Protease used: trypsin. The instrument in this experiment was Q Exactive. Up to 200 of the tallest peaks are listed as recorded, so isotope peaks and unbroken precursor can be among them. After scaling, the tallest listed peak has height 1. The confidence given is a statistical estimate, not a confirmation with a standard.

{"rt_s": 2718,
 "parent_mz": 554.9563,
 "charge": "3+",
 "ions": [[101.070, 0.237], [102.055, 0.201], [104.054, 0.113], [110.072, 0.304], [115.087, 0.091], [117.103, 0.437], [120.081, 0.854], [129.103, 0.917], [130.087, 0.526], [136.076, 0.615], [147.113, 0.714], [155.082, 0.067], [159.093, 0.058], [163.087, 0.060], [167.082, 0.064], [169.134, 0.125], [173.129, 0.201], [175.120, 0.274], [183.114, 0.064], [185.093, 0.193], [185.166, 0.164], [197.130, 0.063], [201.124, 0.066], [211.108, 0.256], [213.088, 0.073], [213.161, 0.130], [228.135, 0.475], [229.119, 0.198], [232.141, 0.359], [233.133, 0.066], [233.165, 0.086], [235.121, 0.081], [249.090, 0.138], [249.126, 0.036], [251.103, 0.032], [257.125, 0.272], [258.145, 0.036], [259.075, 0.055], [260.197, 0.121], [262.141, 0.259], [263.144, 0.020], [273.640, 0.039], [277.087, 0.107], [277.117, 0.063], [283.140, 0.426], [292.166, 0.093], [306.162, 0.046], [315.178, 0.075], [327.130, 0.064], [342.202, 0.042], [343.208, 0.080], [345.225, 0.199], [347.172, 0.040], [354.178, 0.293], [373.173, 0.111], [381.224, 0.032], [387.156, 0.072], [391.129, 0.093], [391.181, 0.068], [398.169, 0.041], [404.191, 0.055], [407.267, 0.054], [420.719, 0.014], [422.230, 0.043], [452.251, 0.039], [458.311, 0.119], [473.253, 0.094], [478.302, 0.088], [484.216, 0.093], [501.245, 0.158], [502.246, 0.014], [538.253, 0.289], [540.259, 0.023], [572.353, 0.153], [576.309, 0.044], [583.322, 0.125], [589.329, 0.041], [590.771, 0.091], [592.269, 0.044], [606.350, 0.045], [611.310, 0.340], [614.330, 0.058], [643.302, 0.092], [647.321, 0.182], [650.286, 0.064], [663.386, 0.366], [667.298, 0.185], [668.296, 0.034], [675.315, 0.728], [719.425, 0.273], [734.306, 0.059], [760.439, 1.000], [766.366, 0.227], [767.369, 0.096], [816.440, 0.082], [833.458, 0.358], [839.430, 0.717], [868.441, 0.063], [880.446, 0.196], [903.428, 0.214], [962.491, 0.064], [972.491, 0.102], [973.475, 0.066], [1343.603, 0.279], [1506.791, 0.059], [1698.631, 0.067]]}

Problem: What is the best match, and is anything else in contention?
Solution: M[Oxidation]IREEIDPGQAFIK (99%)

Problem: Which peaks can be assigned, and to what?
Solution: 760.439 y7 | 129.103 y1-H2O | 120.081 F immonium | 675.315 b5 | 839.430 b7-CH4SO | 147.113 y1 | 130.087 y1-NH3 | 283.140 internal-PGQ | 663.386 y6 | 354.178 internal-PGQA | 257.125 internal-GQA | 101.070 Q immonium | 903.428 b7 | 102.055 E immonium | 647.321 a5 | 501.245 internal-PGQAF | 260.197 y2 | 104.054 M immonium | 478.302 y4 | 233.133 a2 | 197.130 b2-CH4SO | 614.330 internal-PGQAFI | 404.191 internal-GQAF | 407.267 y3 | 398.169 internal-DPGQ | 347.172 internal-QAF | 273.640 b4^2 | 502.246 internal-PGQAF iso1
Another precursor seems to contribute: M[Oxidation]ENFNLIGR (2+, m/z 555.27): 175.120 y1 | 232.141 y2 | 277.087 b2 | 345.225 y3 | 391.129 b3 | 458.311 y4 | 572.353 y5 | 719.425 y6